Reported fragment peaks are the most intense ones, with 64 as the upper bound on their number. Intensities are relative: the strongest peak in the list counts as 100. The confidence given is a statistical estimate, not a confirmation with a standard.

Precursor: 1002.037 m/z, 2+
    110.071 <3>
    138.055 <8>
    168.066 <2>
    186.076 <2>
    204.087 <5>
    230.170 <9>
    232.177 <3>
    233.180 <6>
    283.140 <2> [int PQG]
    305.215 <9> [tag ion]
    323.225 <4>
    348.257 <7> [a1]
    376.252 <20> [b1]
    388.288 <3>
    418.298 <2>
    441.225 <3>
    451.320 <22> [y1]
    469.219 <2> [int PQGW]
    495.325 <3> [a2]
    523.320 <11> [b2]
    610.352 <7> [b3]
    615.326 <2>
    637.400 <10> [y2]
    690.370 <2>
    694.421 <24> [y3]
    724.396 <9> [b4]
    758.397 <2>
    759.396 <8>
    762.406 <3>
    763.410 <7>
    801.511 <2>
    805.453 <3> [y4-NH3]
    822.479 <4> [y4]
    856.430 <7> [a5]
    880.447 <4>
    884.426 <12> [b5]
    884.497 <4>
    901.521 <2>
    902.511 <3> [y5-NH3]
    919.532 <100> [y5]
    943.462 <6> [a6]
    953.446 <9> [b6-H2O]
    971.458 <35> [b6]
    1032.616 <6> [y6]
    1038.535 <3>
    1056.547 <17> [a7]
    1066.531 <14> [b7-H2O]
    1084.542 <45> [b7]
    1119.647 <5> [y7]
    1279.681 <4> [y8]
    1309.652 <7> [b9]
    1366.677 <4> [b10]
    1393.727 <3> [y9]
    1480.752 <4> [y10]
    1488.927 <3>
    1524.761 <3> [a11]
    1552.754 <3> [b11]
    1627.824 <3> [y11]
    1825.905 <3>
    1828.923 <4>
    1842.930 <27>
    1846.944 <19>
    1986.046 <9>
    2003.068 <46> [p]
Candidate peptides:
1. (+304.21)-AFSNC(+57.02)SLPQGWK(+304.21) - 0.99
Mods: a TMTpro tag on the N-terminus, carbamidomethylation on C5 and a TMTpro tag on K12; Share of listed intensity explained: 75%; Protein's organism: Rattus norvegicus; Precursor neutral mass: 2002.059 Da; Order not fixed by the main ion series: none

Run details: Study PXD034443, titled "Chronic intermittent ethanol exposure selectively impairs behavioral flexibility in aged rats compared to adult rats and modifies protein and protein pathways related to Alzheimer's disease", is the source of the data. Species: Rattus norvegicus. Digestion of the proteins employed trypsin. Tandem mass spectra were obtained on Q Exactive HF.